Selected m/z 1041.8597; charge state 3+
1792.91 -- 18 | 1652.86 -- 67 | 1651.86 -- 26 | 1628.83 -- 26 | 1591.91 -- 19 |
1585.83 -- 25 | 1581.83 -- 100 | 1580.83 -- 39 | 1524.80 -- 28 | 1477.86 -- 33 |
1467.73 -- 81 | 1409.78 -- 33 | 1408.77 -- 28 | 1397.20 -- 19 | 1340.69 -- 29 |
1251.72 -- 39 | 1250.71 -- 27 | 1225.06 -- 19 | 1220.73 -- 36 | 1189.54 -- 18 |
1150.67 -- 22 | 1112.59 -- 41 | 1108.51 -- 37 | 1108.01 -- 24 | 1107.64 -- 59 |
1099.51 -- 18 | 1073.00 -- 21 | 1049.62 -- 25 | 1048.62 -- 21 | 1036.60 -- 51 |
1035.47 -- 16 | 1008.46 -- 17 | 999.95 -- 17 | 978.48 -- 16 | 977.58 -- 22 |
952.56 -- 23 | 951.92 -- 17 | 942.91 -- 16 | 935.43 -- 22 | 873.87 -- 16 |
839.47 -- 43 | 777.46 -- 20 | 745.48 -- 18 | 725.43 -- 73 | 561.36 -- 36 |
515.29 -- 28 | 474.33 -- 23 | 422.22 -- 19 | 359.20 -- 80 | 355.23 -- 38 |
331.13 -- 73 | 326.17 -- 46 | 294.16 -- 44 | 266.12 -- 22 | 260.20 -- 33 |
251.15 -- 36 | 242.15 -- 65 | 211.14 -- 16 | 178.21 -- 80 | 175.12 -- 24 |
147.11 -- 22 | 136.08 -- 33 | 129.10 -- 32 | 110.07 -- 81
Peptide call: not identified

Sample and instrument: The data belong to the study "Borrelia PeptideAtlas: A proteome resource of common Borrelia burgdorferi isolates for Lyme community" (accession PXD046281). The sample was prepared from Borreliella burgdorferi. Sample conditions: run type: fraction series; strain: B31-5A4; extract: total proteome, high pH reversed-phase fractionation; fraction: fraction 8.